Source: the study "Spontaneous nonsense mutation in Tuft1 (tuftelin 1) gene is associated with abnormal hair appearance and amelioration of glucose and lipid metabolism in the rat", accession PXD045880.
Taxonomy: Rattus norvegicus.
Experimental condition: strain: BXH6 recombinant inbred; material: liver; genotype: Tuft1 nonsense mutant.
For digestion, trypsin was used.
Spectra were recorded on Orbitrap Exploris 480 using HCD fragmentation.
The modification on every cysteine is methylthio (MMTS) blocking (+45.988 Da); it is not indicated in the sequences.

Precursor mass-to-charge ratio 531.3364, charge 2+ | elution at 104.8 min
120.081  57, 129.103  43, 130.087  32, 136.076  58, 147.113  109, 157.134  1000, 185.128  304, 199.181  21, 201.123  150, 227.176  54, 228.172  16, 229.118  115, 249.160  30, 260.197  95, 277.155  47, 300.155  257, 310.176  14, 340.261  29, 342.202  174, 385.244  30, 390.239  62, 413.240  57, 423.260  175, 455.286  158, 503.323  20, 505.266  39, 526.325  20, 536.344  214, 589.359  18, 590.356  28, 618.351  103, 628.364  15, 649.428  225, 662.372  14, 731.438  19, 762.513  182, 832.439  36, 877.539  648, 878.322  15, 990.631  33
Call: ALDLILYLK (prob. 99%)
PTMs: none
Bonds covered: 8 of 8
Ion assignments:
  147.113 y1
  260.197 y2
  423.260 y3
  536.344 y4
  649.428 y5
  762.513 y6
  877.539 y7
  990.631 y8
  185.128 b2
  300.155 b3
  413.240 b4
  526.325 b5
  129.103 y1-18
  130.087 y1-17
  157.134 a2
  385.244 a4
  199.181 int LI-28
  201.123 int LD-28
  227.176 int LI
  229.118 int LD
  249.160 int LY-28
  277.155 int LY
  340.261 int LIL
  342.202 int LDL
  390.239 int ILY
  455.286 int LDLI
  503.323 int LILY
  136.076 immonium Y